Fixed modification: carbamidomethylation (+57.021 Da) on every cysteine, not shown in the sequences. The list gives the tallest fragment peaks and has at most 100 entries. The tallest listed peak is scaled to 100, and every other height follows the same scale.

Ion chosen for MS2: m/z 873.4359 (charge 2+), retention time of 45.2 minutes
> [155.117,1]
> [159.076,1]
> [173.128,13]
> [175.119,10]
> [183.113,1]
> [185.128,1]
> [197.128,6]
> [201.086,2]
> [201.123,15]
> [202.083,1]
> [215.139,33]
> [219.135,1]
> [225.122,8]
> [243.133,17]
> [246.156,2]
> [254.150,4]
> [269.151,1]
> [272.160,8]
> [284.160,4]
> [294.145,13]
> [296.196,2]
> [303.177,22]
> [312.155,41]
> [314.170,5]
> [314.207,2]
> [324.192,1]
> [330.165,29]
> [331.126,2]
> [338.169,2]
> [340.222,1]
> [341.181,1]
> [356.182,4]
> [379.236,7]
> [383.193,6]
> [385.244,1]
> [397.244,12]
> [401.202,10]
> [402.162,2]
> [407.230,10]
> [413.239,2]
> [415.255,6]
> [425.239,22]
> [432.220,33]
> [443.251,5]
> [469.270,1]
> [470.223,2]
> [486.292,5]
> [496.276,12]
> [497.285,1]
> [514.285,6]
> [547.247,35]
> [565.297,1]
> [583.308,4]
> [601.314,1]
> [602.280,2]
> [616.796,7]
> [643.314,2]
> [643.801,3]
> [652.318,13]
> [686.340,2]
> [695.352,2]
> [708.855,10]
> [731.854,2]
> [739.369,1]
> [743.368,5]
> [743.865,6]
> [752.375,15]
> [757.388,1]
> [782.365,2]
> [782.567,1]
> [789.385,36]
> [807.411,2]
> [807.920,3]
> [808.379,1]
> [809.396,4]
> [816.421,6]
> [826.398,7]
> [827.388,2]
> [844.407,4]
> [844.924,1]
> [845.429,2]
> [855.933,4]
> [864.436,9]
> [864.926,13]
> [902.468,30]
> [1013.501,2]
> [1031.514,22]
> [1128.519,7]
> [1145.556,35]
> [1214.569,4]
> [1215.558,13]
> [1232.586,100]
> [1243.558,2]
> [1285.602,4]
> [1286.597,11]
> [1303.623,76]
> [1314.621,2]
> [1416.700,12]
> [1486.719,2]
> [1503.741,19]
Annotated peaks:
175.12  y1
246.16  y2
303.18  y3
432.22  y4
547.25  y5
789.39  y6
902.47  y7
1031.51  y8
1145.56  y9
1232.59  y10
616.80  y10++
1303.62  y11
652.32  y11++
1416.70  y12
708.86  y12++
1503.74  y13
752.38  y13++
243.13  b2
330.17  b3
443.25  b4
514.29  b5
601.31  b6
844.41  b8
1013.50  y8-H2O
1128.52  y9-NH3
1214.57  y10-H2O
1215.56  y10-NH3
1285.60  y11-H2O
1286.60  y11-NH3
643.31  y11-H2O++
643.80  y11-NH3++
1486.72  y13-NH3
743.37  y13-H2O++
743.87  y13-NH3++
225.12  b2-H2O
312.16  b3-H2O
425.24  b4-H2O
496.28  b5-H2O
583.31  b6-H2O
826.40  b8-H2O
215.14  a2
415.26  a4
486.29  a5
864.44  precursor-H2O++
864.93  precursor-NH3++
159.08  int AS
173.13  int LS-CO
183.11  int LS-H2O
185.13  int LA
201.12  int LS
202.08  int SN
254.15  int SLA-H2O
272.16  int SLA
296.20  int LSL-H2O
314.21  int LSL
331.13  int SNE
385.24  int LSLA
402.16  int ASNE
Proposed peptides:
  ELSLASNELK(gg)DEGAR | secure, 99%
Modified residues: a diglycine remnant of ubiquitin on K10 | Chemical formula: C71H120N22O29 | Taxon: Mus musculus

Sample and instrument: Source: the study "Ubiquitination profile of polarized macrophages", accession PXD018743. This sample is of Mus musculus origin. Experimental condition: material: macrophages; treatment: vehicle (PBS); extract: K-ε-GG ubiquitin remnant peptide enrichment. Enzymatic digestion was performed using trypsin. Fragmentation by HCD; spectra measured on Q Exactive.